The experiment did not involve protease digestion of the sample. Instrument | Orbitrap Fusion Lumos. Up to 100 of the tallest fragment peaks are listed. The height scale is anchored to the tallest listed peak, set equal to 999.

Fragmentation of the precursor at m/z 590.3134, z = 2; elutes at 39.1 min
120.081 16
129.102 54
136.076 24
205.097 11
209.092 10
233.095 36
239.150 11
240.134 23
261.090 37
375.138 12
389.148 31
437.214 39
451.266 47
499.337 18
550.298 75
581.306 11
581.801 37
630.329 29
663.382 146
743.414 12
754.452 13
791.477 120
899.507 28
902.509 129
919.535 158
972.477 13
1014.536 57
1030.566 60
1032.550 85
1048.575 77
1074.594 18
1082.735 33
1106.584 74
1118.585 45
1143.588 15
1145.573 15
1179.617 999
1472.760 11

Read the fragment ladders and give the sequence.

The precursor at m/z 590.3134 with charge 2+ has a neutral mass of 1178.612 Da.

y ladder (C-terminus first), start = water + proton (19.018):
y(n) 437.214: +418.196 = a gap, left open
y(n) 550.298: +113.084 = L/I
y(n) 663.382: +113.084 = L/I
y(n) 791.477: +128.095 = K
y(n) 919.535: +128.058 = Q
y(n) 1048.575: +129.040 = E
Delta mass, final y ion to intact peptide (MH+): 131.04 = M

Reading the b ions from the N-terminus, with a proton (1.007) as the start:
b2 261.090: +260.083 = a mass that would fit E + M
b3 389.148: +128.058 = Q
b5 630.329: +241.181 = a mass that would fit K + L/I
b6 743.414: +113.085 = L/I
b7 899.507: +156.093 = R
b8 1014.536: +115.029 = D
Subtract the last b ion from the whole peptide (MH+, less water): 147.07 = F

Match = MEQKLIRDF, mass (calc.) = 1178.612 Da. Telling L from I takes more than these masses.

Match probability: 0.99
Labelled peaks: imm F 120.081; a2 233.095; b2 261.090; b3 389.148; y3 437.214; y7-H2O 2+ 451.266; y4 550.298; parent-H2O 2+ 581.306; parent-NH3 2+ 581.801; b5 630.329; y5 663.382; b6 743.414; y6 791.477; b7 899.507; y7-NH3 902.509; y7 919.535; b8 1014.536; y8-H2O 1030.566; y8 1048.575; parent 1179.617